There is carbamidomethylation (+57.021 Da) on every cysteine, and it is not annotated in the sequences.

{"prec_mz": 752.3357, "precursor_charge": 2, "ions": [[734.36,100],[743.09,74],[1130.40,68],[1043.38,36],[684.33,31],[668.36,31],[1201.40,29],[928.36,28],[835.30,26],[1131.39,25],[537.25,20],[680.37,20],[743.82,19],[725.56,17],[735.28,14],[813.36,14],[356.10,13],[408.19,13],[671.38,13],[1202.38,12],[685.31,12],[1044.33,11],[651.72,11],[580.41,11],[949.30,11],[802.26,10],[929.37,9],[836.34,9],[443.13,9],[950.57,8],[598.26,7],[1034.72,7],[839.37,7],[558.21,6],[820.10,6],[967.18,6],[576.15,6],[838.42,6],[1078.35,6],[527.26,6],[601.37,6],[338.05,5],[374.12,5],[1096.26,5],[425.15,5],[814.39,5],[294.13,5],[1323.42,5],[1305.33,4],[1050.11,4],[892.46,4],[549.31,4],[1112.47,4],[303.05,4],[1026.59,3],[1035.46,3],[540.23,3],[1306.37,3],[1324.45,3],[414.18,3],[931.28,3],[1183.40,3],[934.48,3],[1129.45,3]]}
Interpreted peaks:
  294.13 y2
  408.19 y3
  537.25 y4
  684.33 y5
  813.36 y6
  928.36 y7
  1043.38 y8
  1130.40 y9
  1201.40 y10
  601.37 y10 2+
  651.72 y11 2+
  680.37 y12 2+
  303.05 b4
  374.12 b5
  576.15 b7
  820.10 b9
  967.18 b10
  1096.26 b11
  1323.42 b13
  1112.47 y9-H2O
  1183.40 y10-H2O
  671.38 y12-H2O 2+
  356.10 b5-H2O
  443.13 b6-H2O
  558.21 b7-H2O
  802.26 b9-H2O
  949.30 b10-H2O
  1078.35 b11-H2O
  743.09 precursor-H2O 2+
  685.31 y5 M+1
  814.39 y6 M+1
  929.37 y7 M+1
  1044.33 y8 M+1
  1131.39 y9 M+1
  1202.38 y10 M+1
  1324.45 b13 M+1
Best match: GSGTASDDEFENLR(+6) (prob. 0.99)
Modifications: a heavy SILAC label on R14 | Chemical formula: C54[13C]6H92N18O27 | Intensity explained: 63% | Bond coverage: 12 of 13 | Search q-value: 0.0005 | Species: Homo sapiens | Measured neutral mass: 1502.657 Da

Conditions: Origin (species): Homo sapiens. Experimental condition: strain: 293T; material: cell lysate; extract: streptavidin affinity purification. Enzyme: trypsin. MS used: LTQ Orbitrap Velos. Fragment masses are of low resolution, good to about 0.5 m/z.